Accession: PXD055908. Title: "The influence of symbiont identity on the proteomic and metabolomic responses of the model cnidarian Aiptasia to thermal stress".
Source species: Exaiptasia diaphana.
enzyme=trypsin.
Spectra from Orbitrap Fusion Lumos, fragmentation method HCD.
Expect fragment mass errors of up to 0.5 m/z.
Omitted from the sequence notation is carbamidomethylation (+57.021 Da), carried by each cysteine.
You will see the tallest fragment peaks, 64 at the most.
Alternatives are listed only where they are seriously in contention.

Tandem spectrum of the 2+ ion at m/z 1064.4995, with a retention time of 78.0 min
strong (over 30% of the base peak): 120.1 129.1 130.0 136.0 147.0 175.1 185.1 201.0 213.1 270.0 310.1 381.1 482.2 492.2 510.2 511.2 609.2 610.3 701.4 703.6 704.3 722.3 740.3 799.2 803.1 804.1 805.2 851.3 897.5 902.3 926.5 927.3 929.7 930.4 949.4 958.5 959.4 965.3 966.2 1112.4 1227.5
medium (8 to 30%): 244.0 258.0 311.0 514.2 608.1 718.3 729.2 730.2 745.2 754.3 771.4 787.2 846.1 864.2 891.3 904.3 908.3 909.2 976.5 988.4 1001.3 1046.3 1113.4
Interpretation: LVGPDGSQM(ox)DFNELVEAYK (confidence 99%)
Mods: oxidation on M9 | Elemental formula: C93H142N22O33S | Precursor mass error: +0.7 ppm | Bonds covered: 14 of 18 | Measured neutral mass: 2126.984 Da
Matched peaks: y17++ (958.5) | y4 (510.2) | a2 (185.1) | y3 (381.1) | b3 (270.0) | y2 (310.1) | y1-H2O (129.1) | y1 (147.0) | y6 (722.3) | y5 (609.2) | b2 (213.1) | y9 (1112.4) | y8 (965.3) | y10 (1227.5) | imm. Y (136.0) | y7 (851.3) | imm. F (120.1) | b5 (482.2) | b7-H2O (608.1) | b8 (754.3) | y9 13C (1113.4)